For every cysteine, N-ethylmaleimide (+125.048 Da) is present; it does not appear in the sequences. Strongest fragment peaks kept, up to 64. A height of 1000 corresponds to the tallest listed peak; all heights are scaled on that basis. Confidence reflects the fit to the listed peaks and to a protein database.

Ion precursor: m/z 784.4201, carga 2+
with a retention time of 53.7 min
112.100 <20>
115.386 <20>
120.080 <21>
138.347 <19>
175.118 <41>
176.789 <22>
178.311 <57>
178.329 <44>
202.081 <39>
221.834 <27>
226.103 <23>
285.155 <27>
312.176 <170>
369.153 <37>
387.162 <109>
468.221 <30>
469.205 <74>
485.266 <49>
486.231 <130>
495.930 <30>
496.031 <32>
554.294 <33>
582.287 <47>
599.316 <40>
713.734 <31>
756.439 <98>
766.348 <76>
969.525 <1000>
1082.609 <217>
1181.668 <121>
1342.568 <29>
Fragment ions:
175.12 → y1 +R
969.53 → y9
485.27 → y9++
1082.61 → y10 +I
1181.67 → y11 +V
202.08 → b2 +NS
387.16 → b4 +GQ
486.23 → b5 +V
599.32 → b6 +I
369.15 → b4-H2O
468.22 → b5-H2O
469.21 → b5-NH3
582.29 → b6-NH3
285.16 → internal GQV
First choice: NSGQVIPGYGHAVLR
ID confidence: high
Modifications: none; Error: -0.7 ppm; Explained intensity: 72%; Bonds covered: 5 of 14; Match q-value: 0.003; Residues whose order the peaks leave open: N1-S2, G3-Q4, P7-L14

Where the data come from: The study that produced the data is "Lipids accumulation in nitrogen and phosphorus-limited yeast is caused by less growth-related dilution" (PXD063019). Species in the dataset: Yarrowia lipolytica and Rhodotorula toruloides. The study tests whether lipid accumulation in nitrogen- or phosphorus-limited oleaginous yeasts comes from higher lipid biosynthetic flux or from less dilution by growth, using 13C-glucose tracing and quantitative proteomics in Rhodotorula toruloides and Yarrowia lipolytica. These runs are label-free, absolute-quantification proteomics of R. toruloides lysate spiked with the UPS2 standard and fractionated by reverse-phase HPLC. Conditions of this sample: strain: IFO0880; material: cells; method: label-free data-dependent acquisition, Orbitrap Fusion Lumos. The protease here was trypsin. Which fragmentation method? HCD.